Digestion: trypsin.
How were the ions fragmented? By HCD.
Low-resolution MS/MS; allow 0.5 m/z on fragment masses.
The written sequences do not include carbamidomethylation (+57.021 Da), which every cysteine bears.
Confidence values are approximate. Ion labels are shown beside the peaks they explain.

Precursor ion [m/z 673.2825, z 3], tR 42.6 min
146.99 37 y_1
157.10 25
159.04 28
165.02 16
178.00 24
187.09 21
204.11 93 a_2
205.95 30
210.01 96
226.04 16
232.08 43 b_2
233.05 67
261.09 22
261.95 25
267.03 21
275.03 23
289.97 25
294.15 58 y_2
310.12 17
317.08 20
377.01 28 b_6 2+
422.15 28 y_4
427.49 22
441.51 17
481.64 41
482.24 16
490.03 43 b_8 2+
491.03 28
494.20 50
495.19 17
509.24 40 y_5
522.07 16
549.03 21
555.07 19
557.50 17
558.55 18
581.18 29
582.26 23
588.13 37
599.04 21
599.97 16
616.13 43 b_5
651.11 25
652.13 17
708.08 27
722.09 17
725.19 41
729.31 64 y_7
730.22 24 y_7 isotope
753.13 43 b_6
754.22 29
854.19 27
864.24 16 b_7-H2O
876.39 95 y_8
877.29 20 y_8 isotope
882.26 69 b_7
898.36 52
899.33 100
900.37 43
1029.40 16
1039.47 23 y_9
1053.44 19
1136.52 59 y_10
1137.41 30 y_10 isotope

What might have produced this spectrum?
CACSHHEPYFGYSGAFK
Estimated probability: 99%

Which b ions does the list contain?
b2, b5, b6, b7 and b8.

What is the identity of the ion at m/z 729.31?
The m/z 729.31 peak is y_7, meaning the last 7 residues (GYSGAFK), charge 1+.